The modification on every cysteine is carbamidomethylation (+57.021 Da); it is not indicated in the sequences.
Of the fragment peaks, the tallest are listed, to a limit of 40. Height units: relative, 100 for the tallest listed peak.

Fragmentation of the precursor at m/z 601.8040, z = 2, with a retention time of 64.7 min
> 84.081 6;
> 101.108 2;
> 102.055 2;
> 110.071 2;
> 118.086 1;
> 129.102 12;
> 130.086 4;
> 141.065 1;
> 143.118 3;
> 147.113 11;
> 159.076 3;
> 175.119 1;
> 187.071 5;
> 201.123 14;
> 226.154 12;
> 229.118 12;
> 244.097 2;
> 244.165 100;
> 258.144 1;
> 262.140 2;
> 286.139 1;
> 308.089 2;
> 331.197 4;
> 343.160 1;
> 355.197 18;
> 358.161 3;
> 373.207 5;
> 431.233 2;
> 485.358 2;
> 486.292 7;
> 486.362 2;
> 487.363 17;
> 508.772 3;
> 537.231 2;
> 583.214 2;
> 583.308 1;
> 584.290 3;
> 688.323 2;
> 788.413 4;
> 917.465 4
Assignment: GEVEQERIDK
Probability: 0.90
Not ruled out: nothing close
Modified residues: none | Molecular formula: C49H83N15O20 | Mass error: -0.4 ppm | Share of listed intensity explained: 20% | Cleavages seen: 4 of 9 | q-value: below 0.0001 | Protein: Plasma membrane calcium-transporting ATPase 2 isoform X1 (atp2b2, A0AC58GQM3) | Protein's organism: Danio rerio
What each peak is:
84.081  imm. K-NH3
101.108  imm. K
102.055  imm. E
129.102  y(1)-H2O
130.086  y(1)-NH3
147.113  y(1)
159.076  a(2)
187.071  b(2)
258.144  a(3)
262.140  y(2)
286.139  b(3)
508.772  y(8)++
917.465  y(7)

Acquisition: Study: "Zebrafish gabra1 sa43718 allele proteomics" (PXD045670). Material from Danio rerio was analysed. Recorded for this sample: material: whole brain homogenate. The peptides come from proteins digested with trypsin. The mass spectrometer used for acquisition was Q Exactive.